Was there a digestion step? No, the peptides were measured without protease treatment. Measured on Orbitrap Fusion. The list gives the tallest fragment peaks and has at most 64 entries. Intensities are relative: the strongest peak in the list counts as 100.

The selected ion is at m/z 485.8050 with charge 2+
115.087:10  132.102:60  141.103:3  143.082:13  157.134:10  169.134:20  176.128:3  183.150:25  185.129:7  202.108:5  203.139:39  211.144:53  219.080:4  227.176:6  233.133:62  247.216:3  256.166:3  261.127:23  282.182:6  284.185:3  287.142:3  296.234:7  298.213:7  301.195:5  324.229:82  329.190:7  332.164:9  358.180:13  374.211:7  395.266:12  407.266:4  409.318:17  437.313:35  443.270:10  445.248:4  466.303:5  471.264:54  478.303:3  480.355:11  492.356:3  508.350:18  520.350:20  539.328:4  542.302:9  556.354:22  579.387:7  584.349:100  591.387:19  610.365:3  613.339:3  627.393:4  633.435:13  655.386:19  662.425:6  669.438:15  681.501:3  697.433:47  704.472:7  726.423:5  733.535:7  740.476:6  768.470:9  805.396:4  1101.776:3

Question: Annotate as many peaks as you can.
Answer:
ion	m/z
y(1)	132.102
y(2)	203.139
b(2)	261.127
b(3)	358.180
b(4)	471.264
b(5)	584.349
b(6)	697.433
b(7)	768.470
y(2)-H2O	185.129
y(3)-H2O	256.166
b(4)-CH4SO	407.266
b(5)-CH4SO	520.350
b(6)-CH4SO	633.435
b(7)-CH4SO	704.472
a(2)	233.133
a(4)	443.270
a(5)	556.354
a(6)	669.438
a(7)	740.476
internal AA-CO	115.087
internal AA	143.082
internal IP-CO	183.150
internal IP	211.144
internal LL	227.176
internal LLA	298.213
internal IPL	324.229
internal IPLL	437.313
internal PLLLA	508.350
internal PLLLAA	579.387

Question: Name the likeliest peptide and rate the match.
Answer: M[Oxidation]IPLLLAAL
Assignment confidence: 0.98
Close rivals: n/a

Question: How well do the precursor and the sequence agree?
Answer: Taking 485.8039 as the calculated m/z, the error equals +2.2 ppm.

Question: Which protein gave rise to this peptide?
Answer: Deoxyribonuclease-2-alpha (DNASE2, O00115), residues 1 to 9.

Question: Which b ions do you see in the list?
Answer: b2, b3, b4, b5, b6 and b7.